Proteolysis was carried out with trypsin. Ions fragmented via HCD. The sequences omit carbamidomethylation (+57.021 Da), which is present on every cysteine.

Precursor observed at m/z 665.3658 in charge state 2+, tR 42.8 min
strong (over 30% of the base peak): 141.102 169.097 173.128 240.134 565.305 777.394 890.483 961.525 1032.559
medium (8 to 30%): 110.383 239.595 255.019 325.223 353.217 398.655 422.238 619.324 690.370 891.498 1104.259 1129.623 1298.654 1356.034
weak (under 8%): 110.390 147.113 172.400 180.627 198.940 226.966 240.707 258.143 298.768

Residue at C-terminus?
K (lysine).

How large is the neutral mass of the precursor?
Result 1328.717 Da; calc: (m/z − 1.00728) × 2.

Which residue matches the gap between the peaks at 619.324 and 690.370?
The gap comes to 71.046. The residue that fits is alanine (A), residue mass 71.037.

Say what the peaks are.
{"internal-PAA": 240.134, "y7": 777.394, "internal-PA": 169.097, "y9": 961.525, "y11++": 565.305, "a2": 173.128, "internal-PA-CO": 141.102, "y10": 1032.559, "y8": 890.483, "y11": 1129.623, "y6": 690.370, "y5": 619.324, "b5-H2O": 422.238, "internal-LPAA": 353.217, "y1": 147.113, "y2-H2O": 258.143}

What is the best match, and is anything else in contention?
SLPAALSATEIEK, very strong

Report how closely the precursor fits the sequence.
Calculated m/z: 665.3666; error: -1.3 ppm.

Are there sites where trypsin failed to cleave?
It has none.